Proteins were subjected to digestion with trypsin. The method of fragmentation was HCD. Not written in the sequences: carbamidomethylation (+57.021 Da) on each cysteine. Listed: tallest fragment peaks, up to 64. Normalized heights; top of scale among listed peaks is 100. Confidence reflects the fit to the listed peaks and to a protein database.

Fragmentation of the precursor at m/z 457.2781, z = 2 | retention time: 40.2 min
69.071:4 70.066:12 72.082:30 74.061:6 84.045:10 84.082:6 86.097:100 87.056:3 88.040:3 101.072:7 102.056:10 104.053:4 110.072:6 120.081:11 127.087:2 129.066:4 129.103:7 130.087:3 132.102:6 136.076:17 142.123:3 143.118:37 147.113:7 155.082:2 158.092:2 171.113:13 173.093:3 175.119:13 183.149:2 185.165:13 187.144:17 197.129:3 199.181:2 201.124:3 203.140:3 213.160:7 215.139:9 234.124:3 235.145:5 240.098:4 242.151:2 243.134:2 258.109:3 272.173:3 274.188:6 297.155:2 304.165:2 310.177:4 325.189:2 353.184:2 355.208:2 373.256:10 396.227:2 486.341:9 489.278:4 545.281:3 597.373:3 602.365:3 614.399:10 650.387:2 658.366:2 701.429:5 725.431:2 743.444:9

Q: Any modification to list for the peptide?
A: Modifications to report: none.

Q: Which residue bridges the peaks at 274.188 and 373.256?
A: Spacing 99.068 -> valine (V), residue mass 99.068.

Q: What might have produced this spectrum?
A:
  GLEQIVVR (confidence 99%)

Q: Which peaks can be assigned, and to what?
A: immonium V (72.082); immonium E-H2O (84.045); immonium L/I (86.097); immonium Q (101.072); immonium E (102.056); a2 (143.118); y1-NH3 (158.092); b2 (171.113); y1 (175.119); internal IV-CO (185.165); internal IV (213.160); internal LE-CO (215.139); internal EQ-H2O (240.098); internal QI (242.151); internal LE (243.134); internal EQ (258.109); y2 (274.188); y3 (373.256); y4 (486.341); y5-NH3 (597.373); y5 (614.399); y6-H2O (725.431); y6 (743.444)